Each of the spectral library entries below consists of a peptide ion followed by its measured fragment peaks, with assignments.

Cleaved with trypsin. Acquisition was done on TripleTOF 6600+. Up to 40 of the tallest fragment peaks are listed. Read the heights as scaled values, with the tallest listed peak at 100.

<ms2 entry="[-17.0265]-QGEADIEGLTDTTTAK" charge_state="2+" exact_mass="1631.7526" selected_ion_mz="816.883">
<mass_to_charge>147.109 218.148 270.116 281.051 298.104 316.114 319.200 323.136 339.145 341.151 351.126 355.074 369.142 415.186 438.156 466.158 484.167 521.294 533.232 551.237 569.262 579.250 597.253 636.326 708.286 726.297 737.364 765.322 783.307 795.342 808.394 850.450 889.473 907.475 964.921 997.449 1018.509 1036.516 1149.608 1264.632</mass_to_charge>
<height>3 2 2 7 13 5 8 6 2 3 8 7 18 3 8 6 100 7 6 2 14 2 34 7 5 9 46 6 11 3 2 14 7 99 2 3 13 92 20 18</height>
<ann>"" "y2" "" "" "b3" "internal EAD" "y3" "" "" "" "b4-18" "" "b4" "internal DIEG" "" "b5-18" "b5" "y5" "" "" "a6" "b6-18" "b6" "y6" "b7-18" "b7" "y7" "" "" "" "" "y8" "y9-18" "y9" "" "b10" "y10-18" "y10" "y11" "y12"</ann>
</ms2>
Match probability: 99%